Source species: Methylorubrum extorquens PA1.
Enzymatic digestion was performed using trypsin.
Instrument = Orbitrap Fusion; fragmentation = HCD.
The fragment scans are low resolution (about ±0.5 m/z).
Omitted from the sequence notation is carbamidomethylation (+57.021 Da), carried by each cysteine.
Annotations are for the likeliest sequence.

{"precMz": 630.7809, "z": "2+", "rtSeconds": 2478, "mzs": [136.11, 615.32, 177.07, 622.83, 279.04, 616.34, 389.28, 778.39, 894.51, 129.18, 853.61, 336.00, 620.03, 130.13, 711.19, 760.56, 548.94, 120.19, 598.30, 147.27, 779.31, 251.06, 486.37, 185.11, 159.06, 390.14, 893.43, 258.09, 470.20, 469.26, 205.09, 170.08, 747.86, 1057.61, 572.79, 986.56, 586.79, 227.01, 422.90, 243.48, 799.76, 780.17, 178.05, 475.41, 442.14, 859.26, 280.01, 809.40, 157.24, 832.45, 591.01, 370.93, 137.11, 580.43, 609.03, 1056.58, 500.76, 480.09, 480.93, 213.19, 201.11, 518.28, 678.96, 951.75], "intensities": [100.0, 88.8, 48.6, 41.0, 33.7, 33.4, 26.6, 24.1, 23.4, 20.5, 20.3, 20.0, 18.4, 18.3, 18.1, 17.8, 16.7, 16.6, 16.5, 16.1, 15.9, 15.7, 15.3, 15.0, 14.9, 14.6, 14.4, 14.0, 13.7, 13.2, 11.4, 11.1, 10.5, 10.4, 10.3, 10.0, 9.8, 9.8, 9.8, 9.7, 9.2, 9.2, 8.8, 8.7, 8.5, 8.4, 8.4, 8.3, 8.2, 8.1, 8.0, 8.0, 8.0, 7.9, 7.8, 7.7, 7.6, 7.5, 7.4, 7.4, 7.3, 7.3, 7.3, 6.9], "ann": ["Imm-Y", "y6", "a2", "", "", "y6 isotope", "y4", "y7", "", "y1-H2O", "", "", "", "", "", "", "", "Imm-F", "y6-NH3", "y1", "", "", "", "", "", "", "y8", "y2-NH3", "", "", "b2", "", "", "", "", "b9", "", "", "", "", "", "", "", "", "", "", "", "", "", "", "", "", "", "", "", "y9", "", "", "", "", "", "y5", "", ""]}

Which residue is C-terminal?
Lysine (K)

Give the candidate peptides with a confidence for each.
GFYDYPEGGQK
Est. probability: 99%

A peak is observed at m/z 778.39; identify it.
The peak at m/z 778.39 is the ion y7, which here means the last 7 residues (YPEGGQK), charge 1+.

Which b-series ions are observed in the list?
b2 and b9.

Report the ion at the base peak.
The peak at m/z 136.11 is the ion Imm-Y, which here means the immonium ion of tyrosine.

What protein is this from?
enoyl-CoA hydratase (BK022_15555, A0A1S1P2N7), residues 604 to 614 (other genes whose proteins hold it: 1).